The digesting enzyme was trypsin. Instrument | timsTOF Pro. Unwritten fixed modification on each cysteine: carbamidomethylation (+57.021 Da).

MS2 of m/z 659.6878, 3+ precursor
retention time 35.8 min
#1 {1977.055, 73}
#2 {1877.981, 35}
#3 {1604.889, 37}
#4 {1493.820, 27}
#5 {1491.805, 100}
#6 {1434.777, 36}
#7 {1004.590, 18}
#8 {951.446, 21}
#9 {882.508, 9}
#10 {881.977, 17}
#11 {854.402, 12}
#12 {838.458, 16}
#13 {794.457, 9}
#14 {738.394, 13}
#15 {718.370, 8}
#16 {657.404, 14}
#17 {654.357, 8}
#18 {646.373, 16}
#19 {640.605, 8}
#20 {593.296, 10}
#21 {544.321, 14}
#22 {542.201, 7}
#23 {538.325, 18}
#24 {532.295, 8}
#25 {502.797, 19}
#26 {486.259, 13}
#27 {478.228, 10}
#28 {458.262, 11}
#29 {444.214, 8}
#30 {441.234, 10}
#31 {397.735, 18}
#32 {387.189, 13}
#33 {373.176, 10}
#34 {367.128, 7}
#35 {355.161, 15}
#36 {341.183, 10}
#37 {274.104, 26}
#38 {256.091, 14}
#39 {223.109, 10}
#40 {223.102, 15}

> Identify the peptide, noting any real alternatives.
1. VN[Deamidated]SAIGGSTNAPIHLNALAR | 98%

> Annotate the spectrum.
256.091 N[Deamidated]SA-H2O internal, 274.104 N[Deamidated]SA internal, 355.161 b4-H2O, 373.176 b4, 387.189 N[Deamidated]SAI internal, 397.735 y7(2+), 458.262 a5, 486.259 b5, 502.797 y9(2+), 538.325 y10(2+), 544.321 y5, 657.404 y6, 794.457 y7, 838.458 y17(2+), 881.977 y18(2+), 1004.590 y9, 1434.777 y14, 1491.805 y15, 1604.889 y16, 1877.981 y19, 1977.055 precursor

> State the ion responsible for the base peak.
m/z 1491.805 is due to y15, that is, the last 15 residues (GGSTNAPIHLNALAR), charge 1+.

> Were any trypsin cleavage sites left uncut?
No, none.

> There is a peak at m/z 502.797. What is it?
m/z 502.797 represents y9(2+), namely the last 9 residues (PIHLNALAR), charge 2+.

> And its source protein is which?
Dehydratase, IlvD/Edd family (BruAb2_0293, Q579F7), residues 273 to 292.